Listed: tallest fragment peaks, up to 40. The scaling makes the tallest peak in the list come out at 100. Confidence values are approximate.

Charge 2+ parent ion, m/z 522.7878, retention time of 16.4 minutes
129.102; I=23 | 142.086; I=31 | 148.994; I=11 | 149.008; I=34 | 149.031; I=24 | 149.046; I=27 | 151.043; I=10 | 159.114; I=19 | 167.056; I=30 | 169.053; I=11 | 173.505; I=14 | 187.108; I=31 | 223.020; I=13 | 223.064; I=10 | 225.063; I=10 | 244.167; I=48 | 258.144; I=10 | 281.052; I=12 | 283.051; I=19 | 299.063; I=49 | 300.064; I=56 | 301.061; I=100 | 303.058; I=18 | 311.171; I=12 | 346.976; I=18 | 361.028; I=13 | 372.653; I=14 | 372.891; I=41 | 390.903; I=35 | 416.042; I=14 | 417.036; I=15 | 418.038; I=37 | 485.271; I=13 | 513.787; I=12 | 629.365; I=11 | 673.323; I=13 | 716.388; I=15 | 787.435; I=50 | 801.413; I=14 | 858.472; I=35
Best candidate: K(cm)AASGEAKPK
Estimated probability: 0.75
Close rivals: none close
Observed mass: 1043.561 Da
Peak identities:
129.102: y1-H2O+
159.114: a1+
244.167: y2+
258.144: b2+
311.171: b3-H2O+
513.787: p-H2O++
629.365: y6+
673.323: b7+
787.435: y8+
801.413: b8+
858.472: y9+

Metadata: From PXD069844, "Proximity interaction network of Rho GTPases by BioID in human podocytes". The analysed material came from Homo sapiens. Sample details: material: immortalized podocytes, streptavidin pulldown; treatment: BioID bait Rac1; genotype: wild type. The sample was digested using trypsin. The experiment used Orbitrap Fusion as its mass spectrometer.